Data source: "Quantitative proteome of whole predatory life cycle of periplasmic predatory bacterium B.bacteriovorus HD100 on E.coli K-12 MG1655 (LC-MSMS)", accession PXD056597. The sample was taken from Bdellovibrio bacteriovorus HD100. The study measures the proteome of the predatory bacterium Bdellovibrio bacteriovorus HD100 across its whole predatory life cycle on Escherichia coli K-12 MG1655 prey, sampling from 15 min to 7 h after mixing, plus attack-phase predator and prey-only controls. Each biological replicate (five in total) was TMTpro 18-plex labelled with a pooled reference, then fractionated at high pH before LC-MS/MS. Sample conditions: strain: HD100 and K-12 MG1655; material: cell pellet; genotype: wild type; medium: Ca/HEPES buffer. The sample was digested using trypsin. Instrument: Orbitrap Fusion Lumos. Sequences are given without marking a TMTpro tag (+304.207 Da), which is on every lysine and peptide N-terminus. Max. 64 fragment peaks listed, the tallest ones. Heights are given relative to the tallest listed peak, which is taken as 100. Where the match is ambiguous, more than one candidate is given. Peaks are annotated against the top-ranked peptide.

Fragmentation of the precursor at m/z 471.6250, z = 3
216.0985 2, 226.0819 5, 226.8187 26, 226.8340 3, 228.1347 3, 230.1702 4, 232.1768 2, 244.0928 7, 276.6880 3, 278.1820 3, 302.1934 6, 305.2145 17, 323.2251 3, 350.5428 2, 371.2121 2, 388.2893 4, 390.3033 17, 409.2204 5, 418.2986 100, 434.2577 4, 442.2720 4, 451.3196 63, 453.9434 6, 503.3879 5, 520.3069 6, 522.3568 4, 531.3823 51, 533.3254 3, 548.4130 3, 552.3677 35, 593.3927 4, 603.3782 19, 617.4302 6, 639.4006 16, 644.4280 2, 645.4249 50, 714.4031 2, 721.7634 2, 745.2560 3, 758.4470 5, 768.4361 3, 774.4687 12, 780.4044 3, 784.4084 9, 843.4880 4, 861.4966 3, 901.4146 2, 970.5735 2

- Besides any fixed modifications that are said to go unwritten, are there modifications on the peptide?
  No, none.

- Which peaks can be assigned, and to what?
  y1+ +K = 451.3196 | y2+ +T = 552.3677 | y2++ = 276.6880 | y3+ +S = 639.4006 | y4+ +E = 768.4361 | b1+ +L = 418.2986 | b2+ +I = 531.3823 | b3+ +N = 645.4249 | b4+ +E = 774.4687 | b5+ +S = 861.4966 | b5-H2O+ = 843.4880 | a1+ = 390.3033 | a2+ = 503.3879 | a3+ = 617.4302 | int NE-CO = 216.0985 | int NE-H2O = 226.0819 | int IN = 228.1347 | int NE = 244.0928 | tag ion = 305.2145

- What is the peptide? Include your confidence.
  LINESTK
Estimated probability: 99%